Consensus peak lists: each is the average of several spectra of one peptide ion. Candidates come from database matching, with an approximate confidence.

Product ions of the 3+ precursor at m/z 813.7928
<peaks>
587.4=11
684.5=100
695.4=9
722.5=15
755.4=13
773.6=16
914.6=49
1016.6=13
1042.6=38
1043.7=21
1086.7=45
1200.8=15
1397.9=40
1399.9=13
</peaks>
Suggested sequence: KGTLGDASALKPTLMTAVPAILDR - uncertain
Peaks accounted for: 684.5 -> y6, 914.6 -> b10, 1086.7 -> y10, 1397.9 -> y13, 1042.6 -> b11, 1043.7 -> b11 isotope, 773.6 -> a9, 587.4 -> y5

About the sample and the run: Taxon: Zea mays. Tandem mass spectra were obtained by HCD. MS2 resolution: low (0.5 m/z tolerance).